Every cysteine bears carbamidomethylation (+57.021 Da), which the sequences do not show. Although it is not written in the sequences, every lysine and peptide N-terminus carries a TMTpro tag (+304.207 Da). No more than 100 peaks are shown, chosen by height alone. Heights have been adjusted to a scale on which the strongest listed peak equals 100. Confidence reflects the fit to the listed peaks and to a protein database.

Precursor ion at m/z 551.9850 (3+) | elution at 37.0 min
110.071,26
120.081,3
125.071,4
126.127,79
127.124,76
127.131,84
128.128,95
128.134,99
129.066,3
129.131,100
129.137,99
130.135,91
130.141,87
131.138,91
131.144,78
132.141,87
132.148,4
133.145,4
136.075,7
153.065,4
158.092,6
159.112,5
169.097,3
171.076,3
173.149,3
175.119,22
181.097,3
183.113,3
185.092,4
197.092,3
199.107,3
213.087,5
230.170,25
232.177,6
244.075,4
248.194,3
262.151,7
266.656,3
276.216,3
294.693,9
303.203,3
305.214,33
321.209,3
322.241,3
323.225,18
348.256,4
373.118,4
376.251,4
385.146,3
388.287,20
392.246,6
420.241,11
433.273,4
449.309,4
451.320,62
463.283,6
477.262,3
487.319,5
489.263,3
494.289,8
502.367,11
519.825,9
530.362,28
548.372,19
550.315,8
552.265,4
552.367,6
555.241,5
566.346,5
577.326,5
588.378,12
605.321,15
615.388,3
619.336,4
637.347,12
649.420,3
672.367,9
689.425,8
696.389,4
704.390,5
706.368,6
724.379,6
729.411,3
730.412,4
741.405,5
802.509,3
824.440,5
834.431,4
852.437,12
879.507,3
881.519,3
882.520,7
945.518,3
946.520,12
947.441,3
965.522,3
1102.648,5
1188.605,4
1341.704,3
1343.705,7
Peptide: STGSSQLTHK [confident]
PTMs: only the fixed ones; Molecular formula: C58[13C]14H122N16[15N]4O23; Explained intensity: 75%; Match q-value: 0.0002
Annotated peaks: 451.32 is y1 | 588.38 is y2 | 294.69 is y2^2+ | 689.43 is y3 | 802.51 is y4 | 392.25 is b1 | 550.32 is b3 | 637.35 is b4 | 724.38 is b5 | 852.44 is b6 | 965.52 is b7 | 619.34 is b4-18 | 706.37 is b5-18 | 834.43 is b6-18 | 696.39 is a5 | 824.44 is a6 | 110.07 is immonium H | 305.21 is tag ion | 126.13 is reporter | 127.12 is reporter | 127.13 is reporter | 128.13 is reporter | 128.13 is reporter | 129.13 is reporter | 129.14 is reporter | 130.14 is reporter | 130.14 is reporter | 131.14 is reporter | 131.14 is reporter | 132.14 is reporter | 132.15 is reporter | 133.15 is reporter

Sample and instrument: Material from Mus musculus was analysed. Recorded for this sample: material: chondrocytes; extract: total protein (unenriched); fraction: 06. The digestion used trypsin. Spectra from Orbitrap Fusion Lumos.